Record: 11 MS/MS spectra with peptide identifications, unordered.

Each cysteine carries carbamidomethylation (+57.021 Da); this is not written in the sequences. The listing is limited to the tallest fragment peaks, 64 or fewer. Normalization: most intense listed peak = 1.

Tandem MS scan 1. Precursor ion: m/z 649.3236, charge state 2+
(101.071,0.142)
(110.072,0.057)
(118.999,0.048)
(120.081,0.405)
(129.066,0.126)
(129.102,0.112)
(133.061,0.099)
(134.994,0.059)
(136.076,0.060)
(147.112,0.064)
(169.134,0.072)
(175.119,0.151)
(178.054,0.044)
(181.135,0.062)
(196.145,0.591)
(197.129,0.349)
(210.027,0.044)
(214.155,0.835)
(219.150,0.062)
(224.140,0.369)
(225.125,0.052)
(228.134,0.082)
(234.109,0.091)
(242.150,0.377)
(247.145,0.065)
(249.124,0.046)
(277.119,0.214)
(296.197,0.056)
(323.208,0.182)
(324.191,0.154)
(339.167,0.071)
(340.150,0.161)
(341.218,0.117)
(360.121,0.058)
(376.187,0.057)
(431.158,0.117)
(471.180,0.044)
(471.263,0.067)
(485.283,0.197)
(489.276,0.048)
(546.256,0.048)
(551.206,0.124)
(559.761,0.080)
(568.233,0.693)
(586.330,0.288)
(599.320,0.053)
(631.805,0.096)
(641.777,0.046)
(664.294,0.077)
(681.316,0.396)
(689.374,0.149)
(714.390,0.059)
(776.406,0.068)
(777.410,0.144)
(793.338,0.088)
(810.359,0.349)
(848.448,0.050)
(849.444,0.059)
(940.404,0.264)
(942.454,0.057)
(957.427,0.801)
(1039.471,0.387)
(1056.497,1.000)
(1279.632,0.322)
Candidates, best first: {"QIVYGMRGMDK": "90%"}
Marked peaks:
147.112 → y1
957.427 → y8
1056.497 → y9
242.150 → b2
341.218 → b3
848.448 → b7
129.102 → y1-18
940.404 → y8-17
1039.471 → y9-17
224.140 → b2-18
225.125 → b2-17
323.208 → b3-18
324.191 → b3-17
101.071 → a1
214.155 → a2
136.076 → immonium Y

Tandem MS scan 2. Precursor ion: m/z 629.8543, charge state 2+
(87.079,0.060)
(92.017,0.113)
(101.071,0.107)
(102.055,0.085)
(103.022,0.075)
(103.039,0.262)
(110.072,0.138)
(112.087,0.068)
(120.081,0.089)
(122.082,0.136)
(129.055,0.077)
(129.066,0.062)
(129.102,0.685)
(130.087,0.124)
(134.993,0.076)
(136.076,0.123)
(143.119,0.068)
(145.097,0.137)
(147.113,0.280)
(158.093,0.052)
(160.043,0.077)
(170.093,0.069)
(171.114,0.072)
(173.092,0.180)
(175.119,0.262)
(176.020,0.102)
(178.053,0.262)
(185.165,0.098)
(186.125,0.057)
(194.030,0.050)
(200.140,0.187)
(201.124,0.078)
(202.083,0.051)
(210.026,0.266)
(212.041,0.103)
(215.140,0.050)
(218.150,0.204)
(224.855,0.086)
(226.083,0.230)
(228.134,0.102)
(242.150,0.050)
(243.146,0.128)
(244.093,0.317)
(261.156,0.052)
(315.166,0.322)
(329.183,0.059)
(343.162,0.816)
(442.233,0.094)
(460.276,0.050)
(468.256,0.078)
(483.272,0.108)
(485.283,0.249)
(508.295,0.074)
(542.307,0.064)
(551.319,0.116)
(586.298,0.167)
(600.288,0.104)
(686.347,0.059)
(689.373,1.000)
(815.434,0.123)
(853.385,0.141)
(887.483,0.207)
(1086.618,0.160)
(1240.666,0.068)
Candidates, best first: {"TAAKNEALLEAK": "99%"}
Marked peaks:
147.113 → y1
218.150 → y2
460.276 → y4
887.483 → y8
508.295 → y9^2
1086.618 → y10
173.092 → b2
686.347 → b7
129.102 → y1-18
130.087 → y1-17
200.140 → y2-18
201.124 → y2-17
329.183 → y3-18
468.256 → b5-18
145.097 → a2
102.055 → immonium E

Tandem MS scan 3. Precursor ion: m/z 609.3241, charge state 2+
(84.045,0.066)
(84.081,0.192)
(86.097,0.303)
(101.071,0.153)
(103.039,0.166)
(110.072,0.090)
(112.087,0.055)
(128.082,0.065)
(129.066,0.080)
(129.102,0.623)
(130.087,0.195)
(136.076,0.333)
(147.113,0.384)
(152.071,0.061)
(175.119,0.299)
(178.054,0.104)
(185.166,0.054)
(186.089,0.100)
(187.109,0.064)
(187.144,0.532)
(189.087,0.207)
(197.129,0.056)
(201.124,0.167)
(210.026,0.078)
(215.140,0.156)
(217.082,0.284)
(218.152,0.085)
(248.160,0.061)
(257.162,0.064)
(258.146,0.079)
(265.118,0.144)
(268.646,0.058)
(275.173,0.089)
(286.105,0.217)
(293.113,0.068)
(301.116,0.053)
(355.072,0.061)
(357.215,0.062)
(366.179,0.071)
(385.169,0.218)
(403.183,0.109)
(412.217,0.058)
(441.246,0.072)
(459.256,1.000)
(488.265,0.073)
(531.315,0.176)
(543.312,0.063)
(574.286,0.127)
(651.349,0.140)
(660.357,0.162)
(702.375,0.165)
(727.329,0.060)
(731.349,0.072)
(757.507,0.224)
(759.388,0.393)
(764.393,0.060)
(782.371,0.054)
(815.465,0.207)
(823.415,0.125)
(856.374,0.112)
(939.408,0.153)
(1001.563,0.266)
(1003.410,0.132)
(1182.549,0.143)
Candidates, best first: {"SESVLKDPSQK": "99%"}
Marked peaks:
147.113 → y1
275.173 → y2
459.256 → y4
574.286 → y5
702.375 → y6
815.465 → y7
1001.563 → y9
217.082 → b2
403.183 → b4
759.388 → b7
129.102 → y1-18
130.087 → y1-17
257.162 → y2-18
258.146 → y2-17
441.246 → y4-18
286.105 → b3-18
385.169 → b4-18
189.087 → a2
187.109 → internal SV
357.215 → internal LKD
84.045 → immonium E-18
84.081 → immonium K-17
86.097 → immonium L/I
101.071 → immonium Q

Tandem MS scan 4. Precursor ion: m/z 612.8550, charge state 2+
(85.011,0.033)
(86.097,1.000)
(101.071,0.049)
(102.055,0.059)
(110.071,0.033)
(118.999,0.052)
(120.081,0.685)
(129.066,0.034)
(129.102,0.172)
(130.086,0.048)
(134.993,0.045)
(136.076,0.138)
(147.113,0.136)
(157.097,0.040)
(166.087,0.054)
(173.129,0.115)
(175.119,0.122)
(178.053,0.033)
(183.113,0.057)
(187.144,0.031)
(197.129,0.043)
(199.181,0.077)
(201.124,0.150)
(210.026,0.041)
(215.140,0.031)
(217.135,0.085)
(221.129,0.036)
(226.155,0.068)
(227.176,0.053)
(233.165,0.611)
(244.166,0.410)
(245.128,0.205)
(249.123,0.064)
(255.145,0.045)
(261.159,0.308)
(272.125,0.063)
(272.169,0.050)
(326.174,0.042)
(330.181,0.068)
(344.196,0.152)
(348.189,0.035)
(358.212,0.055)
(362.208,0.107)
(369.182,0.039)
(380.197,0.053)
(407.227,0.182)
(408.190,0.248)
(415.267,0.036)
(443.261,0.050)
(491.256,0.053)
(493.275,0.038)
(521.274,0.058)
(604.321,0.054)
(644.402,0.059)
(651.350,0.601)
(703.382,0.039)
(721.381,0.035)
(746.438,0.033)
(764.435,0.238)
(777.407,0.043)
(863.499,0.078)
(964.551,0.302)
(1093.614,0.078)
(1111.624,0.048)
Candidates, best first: {"IFTVLPFYPK": "99%"}
Marked peaks:
147.113 → y1
244.166 → y2
407.227 → y3
651.350 → y5
326.174 → y5^2
764.435 → y6
863.499 → y7
964.551 → y8
1111.624 → y9
261.159 → b2
362.208 → b3
129.102 → y1-18
130.086 → y1-17
226.155 → y2-18
1093.614 → y9-18
344.196 → b3-18
443.261 → b4-18
233.165 → a2
173.129 → internal TV-28
183.113 → internal TV-18
201.124 → internal TV
217.135 → internal PF-28
221.129 → internal FT-28
245.128 → internal PF
249.123 → internal FT
330.181 → internal FTV-18
348.189 → internal FTV
358.212 → internal LPF
408.190 → internal PFY
521.274 → internal LPFY
86.097 → immonium L/I
120.081 → immonium F
136.076 → immonium Y

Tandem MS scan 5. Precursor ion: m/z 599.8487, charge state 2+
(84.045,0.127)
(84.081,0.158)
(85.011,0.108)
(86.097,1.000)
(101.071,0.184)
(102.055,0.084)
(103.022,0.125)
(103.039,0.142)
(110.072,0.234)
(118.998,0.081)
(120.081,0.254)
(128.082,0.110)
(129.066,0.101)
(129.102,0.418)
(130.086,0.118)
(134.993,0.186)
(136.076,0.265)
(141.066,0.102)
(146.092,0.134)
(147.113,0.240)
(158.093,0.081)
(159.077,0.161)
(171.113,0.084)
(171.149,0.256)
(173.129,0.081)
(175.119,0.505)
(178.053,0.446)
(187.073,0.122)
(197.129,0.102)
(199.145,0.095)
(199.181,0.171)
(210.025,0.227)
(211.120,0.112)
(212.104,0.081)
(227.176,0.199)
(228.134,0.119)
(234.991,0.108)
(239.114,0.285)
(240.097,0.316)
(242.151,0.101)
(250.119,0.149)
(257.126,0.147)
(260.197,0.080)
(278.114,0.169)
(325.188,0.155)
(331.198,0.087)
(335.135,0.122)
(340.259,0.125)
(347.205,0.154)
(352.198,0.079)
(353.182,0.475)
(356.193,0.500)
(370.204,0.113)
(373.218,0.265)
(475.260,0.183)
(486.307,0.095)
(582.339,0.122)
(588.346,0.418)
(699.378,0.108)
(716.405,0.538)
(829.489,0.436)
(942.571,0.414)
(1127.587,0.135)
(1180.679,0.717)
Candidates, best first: {"QQLLQLQTAR": "99%"}
Marked peaks:
175.119 → y1
347.205 → y3
475.260 → y4
588.346 → y5
716.405 → y6
829.489 → y7
942.571 → y8
257.126 → b2
370.204 → b3
158.093 → y1-17
699.378 → y6-17
239.114 → b2-18
240.097 → b2-17
352.198 → b3-18
353.182 → b3-17
101.071 → a1
84.045 → immonium Q-17
86.097 → immonium L/I

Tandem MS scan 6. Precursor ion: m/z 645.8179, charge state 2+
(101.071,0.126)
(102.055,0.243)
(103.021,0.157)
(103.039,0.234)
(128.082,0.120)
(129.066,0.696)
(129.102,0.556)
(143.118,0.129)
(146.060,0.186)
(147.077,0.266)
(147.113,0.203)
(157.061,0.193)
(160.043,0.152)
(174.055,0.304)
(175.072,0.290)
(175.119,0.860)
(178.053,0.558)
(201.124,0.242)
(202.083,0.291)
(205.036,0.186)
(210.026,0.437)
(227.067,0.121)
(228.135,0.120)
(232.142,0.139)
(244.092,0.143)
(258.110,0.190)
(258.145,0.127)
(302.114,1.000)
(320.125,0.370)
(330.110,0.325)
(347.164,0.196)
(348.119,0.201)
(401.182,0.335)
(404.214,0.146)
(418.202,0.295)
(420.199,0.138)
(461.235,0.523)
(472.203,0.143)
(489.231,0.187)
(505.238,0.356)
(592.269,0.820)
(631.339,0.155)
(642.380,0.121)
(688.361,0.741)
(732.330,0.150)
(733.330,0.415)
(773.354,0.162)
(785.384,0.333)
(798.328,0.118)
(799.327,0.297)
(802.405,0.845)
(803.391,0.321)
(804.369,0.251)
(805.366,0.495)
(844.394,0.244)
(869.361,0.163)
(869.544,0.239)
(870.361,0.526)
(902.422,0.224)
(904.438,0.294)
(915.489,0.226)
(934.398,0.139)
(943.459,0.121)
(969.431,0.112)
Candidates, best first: {"SSSNLNGGLGGAEK": "99%"}
Marked peaks:
147.113 → y1
404.214 → y4
461.235 → y5
631.339 → y7
688.361 → y8
802.405 → y9
915.489 → y10
175.072 → b2
489.231 → b5
129.102 → y1-18
258.145 → y2-18
785.384 → y9-17
157.061 → b2-18
244.092 → b3-18
472.203 → b5-17
147.077 → a2
228.135 → internal GGL
258.110 → internal GAE
102.055 → immonium E

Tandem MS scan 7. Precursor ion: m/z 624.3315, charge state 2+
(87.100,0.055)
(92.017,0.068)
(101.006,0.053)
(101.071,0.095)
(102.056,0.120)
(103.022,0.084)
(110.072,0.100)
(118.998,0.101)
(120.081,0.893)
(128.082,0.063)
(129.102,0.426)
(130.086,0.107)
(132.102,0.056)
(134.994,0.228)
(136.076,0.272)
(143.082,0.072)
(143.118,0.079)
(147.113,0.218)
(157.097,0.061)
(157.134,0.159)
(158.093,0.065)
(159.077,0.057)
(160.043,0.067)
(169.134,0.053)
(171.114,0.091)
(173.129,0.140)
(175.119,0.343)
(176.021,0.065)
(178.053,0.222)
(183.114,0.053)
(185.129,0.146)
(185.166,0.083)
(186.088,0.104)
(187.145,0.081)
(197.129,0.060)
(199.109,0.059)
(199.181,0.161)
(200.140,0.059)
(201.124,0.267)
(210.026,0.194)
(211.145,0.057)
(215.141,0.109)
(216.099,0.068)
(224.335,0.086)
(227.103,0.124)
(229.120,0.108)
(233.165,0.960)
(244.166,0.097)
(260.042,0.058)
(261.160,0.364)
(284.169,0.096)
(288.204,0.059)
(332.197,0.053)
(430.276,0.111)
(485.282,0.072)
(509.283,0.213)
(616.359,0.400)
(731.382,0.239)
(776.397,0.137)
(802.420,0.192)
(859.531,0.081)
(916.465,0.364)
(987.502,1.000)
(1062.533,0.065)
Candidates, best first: {"FIANADWAALR": "99%"}
Marked peaks:
175.119 → y1
288.204 → y2
430.276 → y4
616.359 → y5
731.382 → y6
802.420 → y7
916.465 → y8
987.502 → y9
261.160 → b2
332.197 → b3
158.093 → y1-17
233.165 → a2
143.082 → internal AA
157.134 → internal IA-28
185.129 → internal IA
186.088 → internal AN
120.081 → immonium F

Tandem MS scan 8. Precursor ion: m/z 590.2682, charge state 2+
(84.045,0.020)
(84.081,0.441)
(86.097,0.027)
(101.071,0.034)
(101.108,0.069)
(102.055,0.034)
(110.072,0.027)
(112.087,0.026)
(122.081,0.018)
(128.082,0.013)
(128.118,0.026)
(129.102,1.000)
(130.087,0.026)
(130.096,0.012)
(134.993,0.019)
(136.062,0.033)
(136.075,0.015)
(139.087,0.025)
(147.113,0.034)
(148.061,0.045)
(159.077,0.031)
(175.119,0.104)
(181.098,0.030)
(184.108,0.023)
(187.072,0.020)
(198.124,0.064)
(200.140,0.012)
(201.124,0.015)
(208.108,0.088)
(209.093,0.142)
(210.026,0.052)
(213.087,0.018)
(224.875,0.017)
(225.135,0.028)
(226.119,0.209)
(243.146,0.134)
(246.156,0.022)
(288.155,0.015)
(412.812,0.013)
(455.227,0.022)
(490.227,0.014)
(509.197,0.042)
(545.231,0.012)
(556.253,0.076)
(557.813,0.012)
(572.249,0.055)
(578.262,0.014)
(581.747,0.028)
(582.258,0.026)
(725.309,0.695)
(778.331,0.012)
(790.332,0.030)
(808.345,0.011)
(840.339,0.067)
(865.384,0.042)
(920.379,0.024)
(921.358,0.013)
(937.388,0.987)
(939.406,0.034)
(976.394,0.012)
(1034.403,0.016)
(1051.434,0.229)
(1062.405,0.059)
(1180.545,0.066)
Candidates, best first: {"KNPDYREEE": "99%"}
Marked peaks:
148.061 → y1
725.309 → y5
840.339 → y6
937.388 → y7
1051.434 → y8
243.146 → b2
455.227 → b4
1034.403 → y8-17
225.135 → b2-18
226.119 → b2-17
101.108 → a1
213.087 → internal PD
578.262 → internal YREE
790.332 → internal PDYREE
84.045 → immonium E-18
84.081 → immonium K-17
102.055 → immonium E
112.087 → immonium R-17
136.075 → immonium Y

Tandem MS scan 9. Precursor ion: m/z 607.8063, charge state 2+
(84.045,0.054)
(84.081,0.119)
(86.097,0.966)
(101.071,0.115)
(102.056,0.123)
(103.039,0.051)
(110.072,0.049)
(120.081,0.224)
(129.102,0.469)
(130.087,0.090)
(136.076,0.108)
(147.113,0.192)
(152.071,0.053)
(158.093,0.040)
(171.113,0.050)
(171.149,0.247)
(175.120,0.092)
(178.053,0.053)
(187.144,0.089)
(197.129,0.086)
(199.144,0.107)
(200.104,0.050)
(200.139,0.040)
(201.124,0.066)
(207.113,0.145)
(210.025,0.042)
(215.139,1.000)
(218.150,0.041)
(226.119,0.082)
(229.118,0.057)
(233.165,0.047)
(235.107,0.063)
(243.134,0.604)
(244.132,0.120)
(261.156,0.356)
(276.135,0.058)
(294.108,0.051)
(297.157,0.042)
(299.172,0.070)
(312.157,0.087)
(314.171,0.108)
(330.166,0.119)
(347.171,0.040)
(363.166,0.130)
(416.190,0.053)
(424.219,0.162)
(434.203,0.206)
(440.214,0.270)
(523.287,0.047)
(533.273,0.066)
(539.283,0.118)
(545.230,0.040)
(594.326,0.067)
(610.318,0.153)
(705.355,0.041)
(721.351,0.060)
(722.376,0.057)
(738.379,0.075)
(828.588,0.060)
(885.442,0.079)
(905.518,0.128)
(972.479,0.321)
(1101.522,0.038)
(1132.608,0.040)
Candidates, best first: {"LESFYNGKEK": "99%"}
Marked peaks:
147.113 → y1
738.379 → y6
885.442 → y7
972.479 → y8
1101.522 → y9
243.134 → b2
330.166 → b3
129.102 → y1-18
130.087 → y1-17
721.351 → y6-17
312.157 → b3-18
215.139 → a2
207.113 → internal SF-28
235.107 → internal SF
84.045 → immonium E-18
84.081 → immonium K-17
86.097 → immonium L/I
102.056 → immonium E
120.081 → immonium F
136.076 → immonium Y

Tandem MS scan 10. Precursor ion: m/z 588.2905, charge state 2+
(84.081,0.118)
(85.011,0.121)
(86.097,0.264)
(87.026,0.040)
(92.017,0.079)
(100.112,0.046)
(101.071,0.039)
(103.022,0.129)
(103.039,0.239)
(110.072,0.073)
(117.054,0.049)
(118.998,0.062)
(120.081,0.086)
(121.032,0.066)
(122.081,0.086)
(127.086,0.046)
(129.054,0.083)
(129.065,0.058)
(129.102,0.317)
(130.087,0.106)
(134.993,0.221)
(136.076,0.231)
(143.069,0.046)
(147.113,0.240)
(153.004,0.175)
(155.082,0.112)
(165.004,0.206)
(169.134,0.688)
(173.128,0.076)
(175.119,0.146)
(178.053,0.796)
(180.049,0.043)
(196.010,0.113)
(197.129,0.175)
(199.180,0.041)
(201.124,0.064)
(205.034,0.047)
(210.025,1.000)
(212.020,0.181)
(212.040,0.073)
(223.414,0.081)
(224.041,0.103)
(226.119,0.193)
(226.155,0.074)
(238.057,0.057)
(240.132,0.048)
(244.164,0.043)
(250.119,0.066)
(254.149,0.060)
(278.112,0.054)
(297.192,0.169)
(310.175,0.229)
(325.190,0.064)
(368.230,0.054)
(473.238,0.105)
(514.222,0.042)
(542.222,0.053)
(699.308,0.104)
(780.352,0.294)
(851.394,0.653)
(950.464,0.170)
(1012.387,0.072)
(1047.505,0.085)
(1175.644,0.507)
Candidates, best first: {"AGPVAGSYYYK": "99%"}
Marked peaks:
147.113 → y1
310.175 → y2
473.238 → y3
780.352 → y6
851.394 → y7
950.464 → y8
1047.505 → y9
129.065 → b2
226.119 → b3
325.190 → b4
129.102 → y1-18
130.087 → y1-17
101.071 → a2
297.192 → a4
254.149 → internal GPV
84.081 → immonium K-17
136.076 → immonium Y

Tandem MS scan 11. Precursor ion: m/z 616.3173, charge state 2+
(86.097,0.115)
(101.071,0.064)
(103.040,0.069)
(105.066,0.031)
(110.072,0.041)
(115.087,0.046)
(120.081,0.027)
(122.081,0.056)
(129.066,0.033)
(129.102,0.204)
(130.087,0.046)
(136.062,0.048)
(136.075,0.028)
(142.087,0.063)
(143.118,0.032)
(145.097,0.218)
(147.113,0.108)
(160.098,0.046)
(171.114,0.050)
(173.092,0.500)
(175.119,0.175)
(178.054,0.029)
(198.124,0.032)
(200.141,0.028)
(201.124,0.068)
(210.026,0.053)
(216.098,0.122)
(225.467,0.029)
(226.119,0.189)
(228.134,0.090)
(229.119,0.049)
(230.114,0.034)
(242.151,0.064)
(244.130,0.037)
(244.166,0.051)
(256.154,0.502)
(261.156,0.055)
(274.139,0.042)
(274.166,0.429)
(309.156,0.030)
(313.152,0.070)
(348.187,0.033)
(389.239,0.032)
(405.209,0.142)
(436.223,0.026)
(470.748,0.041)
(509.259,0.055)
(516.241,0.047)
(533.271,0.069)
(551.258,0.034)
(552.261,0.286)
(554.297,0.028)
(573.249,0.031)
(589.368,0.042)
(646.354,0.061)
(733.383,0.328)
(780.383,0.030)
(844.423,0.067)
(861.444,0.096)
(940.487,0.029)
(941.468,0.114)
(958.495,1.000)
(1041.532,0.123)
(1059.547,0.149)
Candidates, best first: {"TATPQSLQGSNK": "99%"}
Marked peaks:
147.113 → y1
261.156 → y2
348.187 → y3
405.209 → y4
533.271 → y5
646.354 → y6
733.383 → y7
861.444 → y8
958.495 → y9
1059.547 → y10
173.092 → b2
274.139 → b3
129.102 → y1-18
130.087 → y1-17
244.130 → y2-17
516.241 → y5-17
844.423 → y8-17
940.487 → y9-18
941.468 → y9-17
470.748 → y9-18^2
1041.532 → y10-18
145.097 → a2
198.124 → internal PQ-28
201.124 → internal SL
216.098 → internal QS
226.119 → internal PQ
242.151 → internal LQ
313.152 → internal PQS
554.297 → internal PQSLQ
86.097 → immonium L/I
101.071 → immonium Q

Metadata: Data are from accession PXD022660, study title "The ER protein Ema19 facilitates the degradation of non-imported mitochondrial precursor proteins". Organisms in this study: Chlamydomonas reinhardtii and Saccharomyces cerevisiae. Peptides were produced with trypsin as the protease. The experiment used Q Exactive HF as its mass spectrometer. Fragment m/z values are singly charged equivalents where a charge could be assigned, and as recorded otherwise.